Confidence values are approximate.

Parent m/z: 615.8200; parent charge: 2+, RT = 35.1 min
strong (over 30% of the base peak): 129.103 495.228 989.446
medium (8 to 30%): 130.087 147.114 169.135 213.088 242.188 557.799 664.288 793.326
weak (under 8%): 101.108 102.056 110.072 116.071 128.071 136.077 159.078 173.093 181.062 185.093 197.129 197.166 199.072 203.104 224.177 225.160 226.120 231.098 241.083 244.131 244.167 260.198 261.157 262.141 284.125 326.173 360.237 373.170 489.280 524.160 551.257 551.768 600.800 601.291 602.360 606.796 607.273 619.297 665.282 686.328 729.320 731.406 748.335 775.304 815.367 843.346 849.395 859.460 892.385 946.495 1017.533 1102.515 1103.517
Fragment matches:
147.114  y1+
262.141  y2+
664.288  y6+
793.326  y7+
892.385  y8+
989.446  y9+
495.228  y9++
551.768  y10++
242.188  b2+
129.103  y1-H2O+
130.087  y1-NH3+
244.131  y2-H2O+
373.170  y3-H2O+
224.177  b2-H2O+
225.160  b2-NH3+
101.108  a1+
326.173  internal PVE
102.056  immonium E
Interpretation: KLPVEGSEEDK
Conf.: secure, 99%
Mods: none
Calculated monoisotopic mass: 1229.6139 Da
Precursor mass error: +9.3 ppm
Species: Homo sapiens
Observed mass: 1229.625 Da

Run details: The biological source of the sample is Homo sapiens. The sample: method: Q Exactive, LC-MS/MS. Cleaved with trypsin. Fragmentation = HCD.